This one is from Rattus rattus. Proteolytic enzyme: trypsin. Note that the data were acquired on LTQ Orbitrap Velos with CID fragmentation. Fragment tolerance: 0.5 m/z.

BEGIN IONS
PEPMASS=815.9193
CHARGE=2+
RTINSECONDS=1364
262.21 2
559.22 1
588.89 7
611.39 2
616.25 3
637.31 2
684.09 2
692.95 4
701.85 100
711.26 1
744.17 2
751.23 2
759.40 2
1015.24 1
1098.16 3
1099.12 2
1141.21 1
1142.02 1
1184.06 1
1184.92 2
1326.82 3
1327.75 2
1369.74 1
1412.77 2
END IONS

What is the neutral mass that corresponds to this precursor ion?
Multiplying (m/z − 1.00728) by 2 gives a neutral mass of 1629.824 Da.

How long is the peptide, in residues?
It has 12 residues.

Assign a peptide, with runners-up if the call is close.
[Acetyl]-ADPEK[iTRAQ8plex]QGPAESR
Certainty: 99%

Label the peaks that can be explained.
- y5, 559.22
- y8++, 588.89
- y6, 616.25
- y10-H2O++, 692.95
- y10++, 701.85
- y11++, 759.40

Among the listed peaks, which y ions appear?
y5, y6, y8, y10 and y11.

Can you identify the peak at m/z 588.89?
Ion y8++ is the peak at m/z 588.89: the last 8 residues (KQGPAESR), charge 2+.

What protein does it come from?
Nucleosome assembly protein 1-like 5 (Nap1l5, Q5PPG6, Rattus norvegicus), residues 2 to 13; it is shared, with other genes numbering 1.

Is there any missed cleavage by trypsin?
After K5; 1 in total.